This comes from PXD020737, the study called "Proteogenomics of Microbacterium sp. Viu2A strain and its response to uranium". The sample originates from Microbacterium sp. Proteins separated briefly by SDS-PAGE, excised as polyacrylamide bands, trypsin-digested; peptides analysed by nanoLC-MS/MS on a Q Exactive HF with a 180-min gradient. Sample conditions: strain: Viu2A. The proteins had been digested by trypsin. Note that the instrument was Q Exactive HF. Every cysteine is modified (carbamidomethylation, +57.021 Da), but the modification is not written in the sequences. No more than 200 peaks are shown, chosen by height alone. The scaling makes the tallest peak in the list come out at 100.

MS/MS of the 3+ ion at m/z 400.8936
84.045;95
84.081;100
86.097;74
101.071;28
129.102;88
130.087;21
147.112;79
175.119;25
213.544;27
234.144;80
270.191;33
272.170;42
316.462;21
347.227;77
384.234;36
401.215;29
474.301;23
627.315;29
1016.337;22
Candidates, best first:
  RLNQDQVLSK [99%]
PTMs: none
Formula: C50H89N17O17
Error: -2.7 ppm
Cleavages seen: 6 of 9
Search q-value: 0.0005
Protein: 50S ribosomal protein L35 (rpmI, A0ACD4BA93)
Location: 43-52
Observed mass: 1199.659 Da
Fragment matches:
mz,ion
147.112,y1
234.144,y2
347.227,y3
270.191,b2
384.234,b3
627.315,b5
129.102,y1-H2O
130.087,y1-NH3
84.045,imm(Q-NH3)
84.081,imm(K-NH3)
86.097,imm(L/I)
101.071,imm(Q)